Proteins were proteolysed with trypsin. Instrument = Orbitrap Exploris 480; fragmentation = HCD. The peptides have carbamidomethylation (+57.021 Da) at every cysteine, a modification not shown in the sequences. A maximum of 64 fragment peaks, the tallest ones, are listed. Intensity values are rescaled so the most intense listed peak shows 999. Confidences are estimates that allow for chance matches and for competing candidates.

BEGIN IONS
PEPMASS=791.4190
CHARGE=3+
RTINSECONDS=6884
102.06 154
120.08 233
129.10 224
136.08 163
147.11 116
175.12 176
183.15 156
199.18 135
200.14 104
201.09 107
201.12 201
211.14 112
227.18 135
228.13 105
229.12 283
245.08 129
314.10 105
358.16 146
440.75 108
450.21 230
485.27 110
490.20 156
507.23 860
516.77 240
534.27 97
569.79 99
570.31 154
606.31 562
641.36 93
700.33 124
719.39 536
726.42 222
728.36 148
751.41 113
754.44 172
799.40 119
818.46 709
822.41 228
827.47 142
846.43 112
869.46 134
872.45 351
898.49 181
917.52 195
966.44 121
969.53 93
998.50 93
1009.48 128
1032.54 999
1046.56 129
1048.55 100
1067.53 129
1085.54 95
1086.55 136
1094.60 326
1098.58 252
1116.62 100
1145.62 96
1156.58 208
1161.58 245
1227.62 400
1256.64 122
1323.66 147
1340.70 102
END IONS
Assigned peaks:
175.12 → y1
450.21 → y4
507.23 → y5
606.31 → y6
719.39 → y7
818.46 → y8
917.52 → y9
1046.56 → y10
1161.58 → y11
726.42 → b8
827.47 → b9
898.49 → b10
969.53 → b11
485.27 → b11++
1098.58 → b12
728.36 → b15++
490.20 → y5-NH3
1256.64 → y12-H2O
440.75 → b10-H2O++
228.13 → AGV internal
358.16 → EID internal
102.06 → imm. E
Candidate sequences: {"AALKDAGVTAAEIDEVVLVGGMSR": 0.99}
Molecular formula: C101H174N28O35S | Theoretical neutral mass: 2371.2417 Da | Error: -2.8 ppm | Matched intensity: 43% | Cleavages seen: 14 of 23 | Precursor neutral mass: 2371.235 Da | Stretches of unproven order: A1-V8, G21-S23
Probably mixed in: KAEQLALDESAALPIYYYVSK, charge 3, m/z 791.42; its peaks: y1 147.11, b2 200.14, b7 754.44, y6 822.41, y8 1032.54, b10 1085.54, y9 1145.62, b11 1156.58, b12 1227.62, b13 1340.70